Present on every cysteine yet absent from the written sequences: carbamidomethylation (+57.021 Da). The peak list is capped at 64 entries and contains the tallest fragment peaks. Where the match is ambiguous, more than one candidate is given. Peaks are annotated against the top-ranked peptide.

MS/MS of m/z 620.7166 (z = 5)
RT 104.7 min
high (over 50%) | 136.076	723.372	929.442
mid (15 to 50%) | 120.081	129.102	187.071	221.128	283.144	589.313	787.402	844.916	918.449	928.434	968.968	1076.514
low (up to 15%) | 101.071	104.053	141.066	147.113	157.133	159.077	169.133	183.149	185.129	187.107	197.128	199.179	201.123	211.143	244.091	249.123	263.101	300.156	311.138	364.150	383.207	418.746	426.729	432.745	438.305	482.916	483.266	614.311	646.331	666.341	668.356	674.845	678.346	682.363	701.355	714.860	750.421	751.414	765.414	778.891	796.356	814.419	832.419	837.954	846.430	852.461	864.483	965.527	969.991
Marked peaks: 852.46: y6, 426.73: y6^2, 589.31: y9^2 +PLD, 646.33: y10^2 +N, 674.85: y11^2 +G, 723.37: y12^2 +P, 787.40: y13^2 +Q, 844.92: y14^2 +D, 918.45: y15^2 +F, 968.97: y16^2 +T, 187.07: b2 +AD, 300.16: b3 +L, 678.35: y5-H2O, 666.34: y11-NH3^2, 714.86: y12-NH3^2, 778.89: y13-NH3^2, 159.08: a2, 364.15: internal TFD, 438.31: internal LPVK, 101.07: imm Q, 120.08: imm F
Shortlist:
#1 ADLPVKLPDDVTFDQPGNPLDRHPTWR | probable
PTMs: none; Formula: C139H211N39O42; Bonds covered: 11 of 26; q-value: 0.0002; Precursor neutral mass: 3098.547 Da

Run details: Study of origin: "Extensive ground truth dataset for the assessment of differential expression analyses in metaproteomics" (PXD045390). The enzyme used for digestion was trypsin. Acquired on Orbitrap Exploris 480 with HCD.